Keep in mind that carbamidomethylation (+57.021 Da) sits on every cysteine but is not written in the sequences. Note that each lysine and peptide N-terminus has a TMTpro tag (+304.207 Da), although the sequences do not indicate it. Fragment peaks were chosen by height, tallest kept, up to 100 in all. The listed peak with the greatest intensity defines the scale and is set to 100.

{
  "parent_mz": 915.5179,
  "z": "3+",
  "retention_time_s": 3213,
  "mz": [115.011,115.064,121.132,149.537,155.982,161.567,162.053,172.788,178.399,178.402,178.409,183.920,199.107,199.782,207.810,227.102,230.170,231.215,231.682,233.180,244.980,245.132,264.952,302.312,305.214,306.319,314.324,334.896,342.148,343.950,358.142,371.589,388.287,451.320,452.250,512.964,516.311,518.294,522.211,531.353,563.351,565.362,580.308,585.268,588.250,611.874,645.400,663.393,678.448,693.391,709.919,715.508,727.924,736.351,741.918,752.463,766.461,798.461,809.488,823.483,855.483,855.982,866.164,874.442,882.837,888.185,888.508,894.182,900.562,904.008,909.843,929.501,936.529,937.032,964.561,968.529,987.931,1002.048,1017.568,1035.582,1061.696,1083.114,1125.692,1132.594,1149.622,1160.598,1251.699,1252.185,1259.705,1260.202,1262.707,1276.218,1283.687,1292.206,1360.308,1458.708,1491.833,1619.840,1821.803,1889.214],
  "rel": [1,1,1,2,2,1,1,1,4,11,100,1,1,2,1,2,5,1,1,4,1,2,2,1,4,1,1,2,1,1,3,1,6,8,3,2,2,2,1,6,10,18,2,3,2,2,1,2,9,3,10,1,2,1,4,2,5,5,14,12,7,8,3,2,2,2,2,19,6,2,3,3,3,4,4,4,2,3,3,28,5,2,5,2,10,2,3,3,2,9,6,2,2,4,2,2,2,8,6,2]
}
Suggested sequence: M[Oxidation]QLKPMEINPEMLNK
Certainty: confident
Precursor error: +2.3 ppm
Explained intensity: 41%
Bonds covered: 13 of 14
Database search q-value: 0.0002
Protein's organism: Homo sapiens
Precursor neutral mass: 2743.532 Da
Residues the ladder does not order: M6-E7
Labelled peaks: 305.214 = intact tag | 358.142 = int PME | 451.320 = y1 | 452.250 = b1 | 516.311 = b2-CH4SO | 518.294 = y6^2+ | 563.351 = b4^2+ | 565.362 = y2 | 580.308 = b2 | 585.268 = int PMEIN | 611.874 = b5^2+ | 678.448 = y3 | 693.391 = b3 | 741.918 = b7^2+ | 798.461 = b8^2+ | 809.488 = y4 | 855.483 = b9^2+ | 855.982 = b9^2+ iso1 | 894.182 = precursor-CH4SO^3+ | 904.008 = b10^2+ | 909.843 = precursor-NH3^3+ | 968.529 = b11^2+ | 1017.568 = y6-H2O | 1035.582 = y6 | 1061.696 = b4-CH4SO | 1083.114 = y13^2+ | 1125.692 = b4 | 1132.594 = y7-NH3 | 1149.622 = y7 | 1262.707 = y8 | 1619.840 = y11

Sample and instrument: The sample was prepared from Homo sapiens. Proteins were proteolysed with trypsin. Which instrument and fragmentation? Orbitrap Fusion Lumos and HCD.